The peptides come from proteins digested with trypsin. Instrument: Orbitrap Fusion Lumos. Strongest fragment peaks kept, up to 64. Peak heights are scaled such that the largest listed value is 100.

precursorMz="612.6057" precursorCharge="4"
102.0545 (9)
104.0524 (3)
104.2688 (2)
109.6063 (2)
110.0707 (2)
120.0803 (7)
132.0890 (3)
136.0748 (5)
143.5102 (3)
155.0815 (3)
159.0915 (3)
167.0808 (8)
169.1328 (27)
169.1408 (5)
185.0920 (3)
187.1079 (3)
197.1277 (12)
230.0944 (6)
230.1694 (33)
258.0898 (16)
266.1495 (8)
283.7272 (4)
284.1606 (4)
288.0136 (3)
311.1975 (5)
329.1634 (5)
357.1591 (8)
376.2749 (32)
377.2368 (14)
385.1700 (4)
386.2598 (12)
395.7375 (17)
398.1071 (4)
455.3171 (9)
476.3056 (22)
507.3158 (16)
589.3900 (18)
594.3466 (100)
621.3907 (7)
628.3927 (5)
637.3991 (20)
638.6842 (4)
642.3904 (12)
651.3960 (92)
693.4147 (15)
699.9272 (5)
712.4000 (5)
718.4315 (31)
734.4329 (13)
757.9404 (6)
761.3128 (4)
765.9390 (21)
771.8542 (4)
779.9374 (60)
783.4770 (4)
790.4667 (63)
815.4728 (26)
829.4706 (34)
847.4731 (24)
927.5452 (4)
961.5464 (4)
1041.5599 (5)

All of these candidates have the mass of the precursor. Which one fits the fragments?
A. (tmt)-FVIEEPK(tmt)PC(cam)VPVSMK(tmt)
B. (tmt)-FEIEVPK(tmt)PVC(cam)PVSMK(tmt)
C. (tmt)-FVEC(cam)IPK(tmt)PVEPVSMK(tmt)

(tmt)-FVIEEPK(tmt)PC(cam)VPVSMK(tmt), option A. b and y ions with a match: 15 for A, 12 for B and 10 for C.

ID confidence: 99%
Fragment assignments:
102.0545 → Imm-E
104.0524 → Imm-M
120.0803 → Imm-F
169.1328 → int. VP-CO
187.1079 → int. VS
197.1277 → int. VP
230.0944 → int. PC(cam)-CO
230.1694 → cleaved tag
258.0898 → int. PC(cam)
266.1495 → int. PVS-H2O
284.1606 → int. PVS
357.1591 → int. PC(cam)V
376.2749 → y1
377.2368 → b1
395.7375 → y5^2+
455.3171 → int. PK(tmt)
476.3056 → b2
507.3158 → y2
589.3900 → b3
594.3466 → y3
642.3904 → b7-H2O^2+
651.3960 → b7^2+
693.4147 → y4
699.9272 → b8^2+
712.4000 → int. PK(tmt)PC(cam)
718.4315 → b4
779.9374 → b9^2+
790.4667 → y5
829.4706 → b10^2+
847.4731 → b5